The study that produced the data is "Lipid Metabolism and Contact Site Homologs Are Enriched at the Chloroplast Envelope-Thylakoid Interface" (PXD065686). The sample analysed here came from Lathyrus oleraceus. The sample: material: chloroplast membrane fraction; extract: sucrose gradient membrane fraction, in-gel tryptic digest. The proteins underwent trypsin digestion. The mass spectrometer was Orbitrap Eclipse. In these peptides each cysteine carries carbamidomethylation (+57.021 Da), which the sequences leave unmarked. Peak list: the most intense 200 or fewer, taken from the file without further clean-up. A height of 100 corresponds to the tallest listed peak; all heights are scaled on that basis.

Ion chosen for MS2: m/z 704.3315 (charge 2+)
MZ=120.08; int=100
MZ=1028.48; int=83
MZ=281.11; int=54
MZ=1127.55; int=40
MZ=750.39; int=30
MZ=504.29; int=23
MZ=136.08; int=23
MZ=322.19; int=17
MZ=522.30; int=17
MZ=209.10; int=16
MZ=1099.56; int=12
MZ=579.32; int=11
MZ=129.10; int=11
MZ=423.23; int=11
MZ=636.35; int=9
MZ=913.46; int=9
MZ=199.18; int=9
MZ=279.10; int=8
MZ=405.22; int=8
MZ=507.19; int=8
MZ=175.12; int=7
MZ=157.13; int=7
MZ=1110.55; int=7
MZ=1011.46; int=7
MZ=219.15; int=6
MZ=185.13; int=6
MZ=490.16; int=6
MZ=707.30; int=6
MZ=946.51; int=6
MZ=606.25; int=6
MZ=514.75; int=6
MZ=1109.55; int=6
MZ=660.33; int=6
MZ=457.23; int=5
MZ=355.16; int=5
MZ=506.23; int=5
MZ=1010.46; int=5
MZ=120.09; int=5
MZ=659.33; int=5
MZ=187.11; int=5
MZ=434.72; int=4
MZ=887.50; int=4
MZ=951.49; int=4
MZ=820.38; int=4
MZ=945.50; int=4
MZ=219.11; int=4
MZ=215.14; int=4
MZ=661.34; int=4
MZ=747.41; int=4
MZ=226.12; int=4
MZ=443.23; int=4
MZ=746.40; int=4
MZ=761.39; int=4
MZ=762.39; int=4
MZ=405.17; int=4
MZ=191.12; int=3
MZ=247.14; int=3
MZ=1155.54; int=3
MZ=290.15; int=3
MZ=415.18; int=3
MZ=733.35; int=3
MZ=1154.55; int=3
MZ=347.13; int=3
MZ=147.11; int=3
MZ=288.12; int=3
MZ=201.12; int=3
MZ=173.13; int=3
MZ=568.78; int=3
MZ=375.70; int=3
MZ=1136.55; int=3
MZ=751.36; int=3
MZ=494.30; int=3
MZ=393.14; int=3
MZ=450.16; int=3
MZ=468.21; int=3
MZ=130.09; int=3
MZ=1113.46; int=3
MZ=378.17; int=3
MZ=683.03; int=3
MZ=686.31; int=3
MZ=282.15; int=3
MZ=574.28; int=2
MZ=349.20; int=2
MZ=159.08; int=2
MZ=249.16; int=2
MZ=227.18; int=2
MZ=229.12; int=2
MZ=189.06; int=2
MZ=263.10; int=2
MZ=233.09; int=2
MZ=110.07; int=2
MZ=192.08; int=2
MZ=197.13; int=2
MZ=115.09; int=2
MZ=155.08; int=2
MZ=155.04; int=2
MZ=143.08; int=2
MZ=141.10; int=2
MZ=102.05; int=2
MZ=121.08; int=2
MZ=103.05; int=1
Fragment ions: y2+ +FD = 281.11; b2+ +AH = 209.10; b3+ +I = 322.19; b4+ +T = 423.23; b5+ +V = 522.30; b6+ +G = 579.32; b7+ +G = 636.35; b8+ +N = 750.39; b8++ = 375.70; b9+ +Y = 913.46; b9++ = 457.23; b10+ +D = 1028.48; b10++ = 514.75; b11+ +V = 1127.55; y2-H2O+ = 263.10; b4-H2O+ = 405.22; b5-H2O+ = 504.29; b10-NH3+ = 1011.46; b10-NH3++ = 506.23; a5+ = 494.30; a11+ = 1099.56; internal TV-CO = 173.13; internal IT-H2O = 197.13; internal TV = 201.12; internal IT = 215.14; internal VF-CO = 219.15; internal VF = 247.14; internal YD = 279.10; internal YDV = 378.17; internal NYD = 393.14; internal GNYD = 450.16; Imm-H = 110.07; Imm-F = 120.08; Imm-Y = 136.08; Imm-F isotope = 121.08
Match: AHITVGGNYDVFD
Probability: 0.99
Modified residues: none
Calculated monoisotopic mass: 1406.6466 Da
Organism: Pisum sativum
Precursor neutral mass: 1406.648 Da
Order not shown by the fragments: A1-H2, F12-D13